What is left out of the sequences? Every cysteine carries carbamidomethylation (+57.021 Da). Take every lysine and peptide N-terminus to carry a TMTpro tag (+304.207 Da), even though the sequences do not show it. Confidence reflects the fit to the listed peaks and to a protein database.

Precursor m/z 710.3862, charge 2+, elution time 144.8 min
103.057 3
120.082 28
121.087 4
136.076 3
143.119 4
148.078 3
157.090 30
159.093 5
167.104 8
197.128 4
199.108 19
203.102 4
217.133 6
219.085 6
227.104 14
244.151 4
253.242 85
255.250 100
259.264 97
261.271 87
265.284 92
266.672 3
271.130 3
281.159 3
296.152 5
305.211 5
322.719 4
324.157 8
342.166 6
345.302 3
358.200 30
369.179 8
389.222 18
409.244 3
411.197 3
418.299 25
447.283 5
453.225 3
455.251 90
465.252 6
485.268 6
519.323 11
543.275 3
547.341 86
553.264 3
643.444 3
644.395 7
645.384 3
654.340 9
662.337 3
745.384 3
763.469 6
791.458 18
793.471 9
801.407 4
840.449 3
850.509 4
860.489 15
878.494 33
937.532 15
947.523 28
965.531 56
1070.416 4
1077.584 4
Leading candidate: IEPFSSPPEL (99%)
PTMs: only the fixed ones | Formula: C60[13C]7H103N11[15N]2O20 | Matched intensity: 39% | Cleavages seen: 7 of 9 | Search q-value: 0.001 | Precursor neutral mass: 1418.758 Da | Order taken from the database: P8-L10
Peak annotations:
* 120.082 = immonium F
* 121.087 = immonium F isotope
* 324.157 = internal-PPE
* 358.200 = y3
* 369.179 = internal-SSPP
* 418.299 = b1
* 455.251 = y4
* 547.341 = b2
* 644.395 = b3
* 763.469 = a4
* 791.458 = b4
* 860.489 = b5-H2O
* 878.494 = b5
* 937.532 = a6
* 947.523 = b6-H2O
* 965.531 = b6

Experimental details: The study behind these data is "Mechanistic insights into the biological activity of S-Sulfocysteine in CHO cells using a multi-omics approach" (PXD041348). This sample is of Cricetulus griseus origin. Recorded for this sample: run type: fraction series; strain: CHO-K1 GS; material: cells; extract: tryptic peptides, high pH reversed-phase fraction; fraction: fraction 2. Enzyme: trypsin. Spectra from timsTOF Pro.